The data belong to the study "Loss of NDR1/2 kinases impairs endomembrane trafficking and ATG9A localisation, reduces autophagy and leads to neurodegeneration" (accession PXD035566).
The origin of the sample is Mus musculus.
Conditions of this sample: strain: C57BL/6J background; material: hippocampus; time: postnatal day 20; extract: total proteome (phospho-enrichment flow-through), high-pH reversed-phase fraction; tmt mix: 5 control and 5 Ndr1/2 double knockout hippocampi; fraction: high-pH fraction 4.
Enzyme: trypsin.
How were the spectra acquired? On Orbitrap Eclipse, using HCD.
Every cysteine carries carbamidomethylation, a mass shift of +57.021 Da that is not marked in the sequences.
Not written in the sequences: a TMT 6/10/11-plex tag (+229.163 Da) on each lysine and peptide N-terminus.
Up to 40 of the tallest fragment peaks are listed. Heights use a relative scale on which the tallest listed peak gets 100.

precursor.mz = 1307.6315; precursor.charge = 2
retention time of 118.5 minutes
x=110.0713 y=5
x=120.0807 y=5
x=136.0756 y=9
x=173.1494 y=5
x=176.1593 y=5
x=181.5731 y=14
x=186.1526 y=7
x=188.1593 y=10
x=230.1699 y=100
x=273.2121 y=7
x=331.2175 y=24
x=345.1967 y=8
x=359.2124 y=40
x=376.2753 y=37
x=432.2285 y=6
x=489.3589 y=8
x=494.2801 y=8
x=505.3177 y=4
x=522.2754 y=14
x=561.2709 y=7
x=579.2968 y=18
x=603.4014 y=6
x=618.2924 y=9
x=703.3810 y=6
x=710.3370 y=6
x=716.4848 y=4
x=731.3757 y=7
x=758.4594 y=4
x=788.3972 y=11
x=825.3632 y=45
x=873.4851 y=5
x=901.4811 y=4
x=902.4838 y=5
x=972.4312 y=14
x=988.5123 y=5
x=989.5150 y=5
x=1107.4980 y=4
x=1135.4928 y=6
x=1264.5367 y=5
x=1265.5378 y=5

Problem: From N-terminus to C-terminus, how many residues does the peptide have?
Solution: 18 amino acid residues.

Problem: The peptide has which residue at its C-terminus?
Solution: Lysine (K)

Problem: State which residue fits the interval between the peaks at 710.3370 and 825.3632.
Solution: Spacing 115.0262 -> aspartate (D), residue mass 115.0269.

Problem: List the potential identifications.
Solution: EYGMDFYETSACTNLNIK 99%

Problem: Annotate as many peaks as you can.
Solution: 120.0807 -> immonium F, 136.0756 -> immonium Y, 230.1699 -> cleaved tag, 331.2175 -> a_1, 359.2124 -> b_1, 376.2753 -> y_1, 489.3589 -> y_2, 494.2801 -> a_2, 522.2754 -> b_2, 579.2968 -> b_3, 603.4014 -> y_3, 710.3370 -> b_4, 716.4848 -> y_4, 731.3757 -> y_11-18^2+, 825.3632 -> b_5, 972.4312 -> b_6, 1107.4980 -> a_7, 1135.4928 -> b_7, 1264.5367 -> b_8, 1265.5378 -> b_8 iso1
Probable co-eluting peptide: DSEGLGISIIGM(ox)GAGADM(ox)GLEK, 2+, precursor 1306.17. Ions: 432.2285 -> b_2, 505.3177 -> y_2, 561.2709 -> b_3, 618.2924 -> b_4, 788.3972 -> b_6, 901.4811 -> b_7, 988.5123 -> b_8